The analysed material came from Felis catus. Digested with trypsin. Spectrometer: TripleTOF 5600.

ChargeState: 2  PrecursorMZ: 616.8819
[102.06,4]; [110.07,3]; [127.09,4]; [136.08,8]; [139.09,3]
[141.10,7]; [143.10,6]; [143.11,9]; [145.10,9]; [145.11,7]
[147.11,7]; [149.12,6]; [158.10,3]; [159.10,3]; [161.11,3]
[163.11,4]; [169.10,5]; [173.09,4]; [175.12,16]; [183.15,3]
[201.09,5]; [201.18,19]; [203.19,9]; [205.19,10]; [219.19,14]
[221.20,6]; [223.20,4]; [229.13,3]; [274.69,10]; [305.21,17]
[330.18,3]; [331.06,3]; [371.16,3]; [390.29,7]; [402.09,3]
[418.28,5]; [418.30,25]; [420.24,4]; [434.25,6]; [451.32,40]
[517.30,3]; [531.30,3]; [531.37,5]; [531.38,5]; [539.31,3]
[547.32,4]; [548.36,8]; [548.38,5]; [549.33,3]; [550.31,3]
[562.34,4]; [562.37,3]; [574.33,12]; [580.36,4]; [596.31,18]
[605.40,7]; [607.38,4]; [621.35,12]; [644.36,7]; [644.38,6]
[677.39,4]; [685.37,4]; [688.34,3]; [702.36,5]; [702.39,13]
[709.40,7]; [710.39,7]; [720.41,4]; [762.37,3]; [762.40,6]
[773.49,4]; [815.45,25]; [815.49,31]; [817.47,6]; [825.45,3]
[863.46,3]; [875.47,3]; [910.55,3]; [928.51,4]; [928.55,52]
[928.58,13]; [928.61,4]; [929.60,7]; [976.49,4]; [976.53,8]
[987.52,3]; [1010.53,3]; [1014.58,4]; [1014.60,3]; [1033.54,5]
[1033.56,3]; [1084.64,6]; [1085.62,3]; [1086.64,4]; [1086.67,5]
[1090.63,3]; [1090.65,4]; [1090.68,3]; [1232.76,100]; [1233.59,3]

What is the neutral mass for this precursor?
1231.749 Da, the result of (m/z minus 1.00728) times 2.

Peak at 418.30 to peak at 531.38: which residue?
The distance between the peaks is 113.08, which fits the residue mass of leucine or isoleucine (L/I), 113.08.

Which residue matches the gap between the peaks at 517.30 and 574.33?
The match is glycine (G): gap 57.03, residue mass 57.02.

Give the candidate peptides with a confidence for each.
[iTRAQ8plex]-ILQGGLTAR (confidence 99%)

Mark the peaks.
y1 175.12
y2-NH3 229.13
cleaved tag 305.21
y3-NH3 330.18
a1 390.29
b1 418.30
y5 517.30
b2 531.38
y6 574.33
y7-NH3 685.37
y7 702.39
b5 773.49
y8 815.49
p 1232.76

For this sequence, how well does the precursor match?
From the calculated m/z, 616.8850, an error of -5.1 ppm follows.

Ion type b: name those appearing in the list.
b1, b2 and b5.

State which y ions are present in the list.
y1, y5, y6, y7 and y8.

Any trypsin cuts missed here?
No missed cleavages.